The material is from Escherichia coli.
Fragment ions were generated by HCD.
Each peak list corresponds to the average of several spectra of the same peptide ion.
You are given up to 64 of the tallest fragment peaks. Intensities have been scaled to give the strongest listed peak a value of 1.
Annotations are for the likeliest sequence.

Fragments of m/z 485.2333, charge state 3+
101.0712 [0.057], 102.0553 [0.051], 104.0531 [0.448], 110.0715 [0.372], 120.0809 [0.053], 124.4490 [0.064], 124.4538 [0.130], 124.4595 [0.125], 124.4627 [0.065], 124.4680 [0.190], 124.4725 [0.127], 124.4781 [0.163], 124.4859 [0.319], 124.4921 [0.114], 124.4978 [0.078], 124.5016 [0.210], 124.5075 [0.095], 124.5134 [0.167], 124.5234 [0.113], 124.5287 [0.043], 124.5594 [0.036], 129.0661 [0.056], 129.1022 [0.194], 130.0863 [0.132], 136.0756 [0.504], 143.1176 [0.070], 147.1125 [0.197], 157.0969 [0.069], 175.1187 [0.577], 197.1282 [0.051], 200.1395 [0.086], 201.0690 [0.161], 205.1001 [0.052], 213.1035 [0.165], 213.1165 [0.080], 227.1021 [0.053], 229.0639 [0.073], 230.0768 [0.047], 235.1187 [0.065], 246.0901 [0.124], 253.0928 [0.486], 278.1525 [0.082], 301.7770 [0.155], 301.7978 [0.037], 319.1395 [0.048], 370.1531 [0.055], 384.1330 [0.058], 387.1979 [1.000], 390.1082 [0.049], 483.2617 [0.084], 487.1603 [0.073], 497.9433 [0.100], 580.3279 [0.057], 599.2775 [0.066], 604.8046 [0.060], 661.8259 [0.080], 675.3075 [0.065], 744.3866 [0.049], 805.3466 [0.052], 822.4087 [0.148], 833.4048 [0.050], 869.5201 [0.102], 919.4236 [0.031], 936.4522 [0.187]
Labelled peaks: 387.1979 -> y3, 175.1187 -> y1, 104.0531 -> imm(M), 246.0901 -> b2, 483.2617 -> y8^2, 661.8259 -> y11^2, 229.0639 -> b2-NH3, 599.2775 -> y5, 604.8046 -> y10^2, 102.0553 -> imm(E)
Peptide call: MNNEPLRPDPDR
Est. probability: 99%
Molecular formula: C59H96N20O21S; Share of listed intensity explained: 29%; Bonds covered: 6 of 11; From protein: Sensor protein KdpD (kdpD, P21865); Species: Escherichia coli; Order not shown by the fragments: N3-E4, P5-R7, P8-D9, P10-D11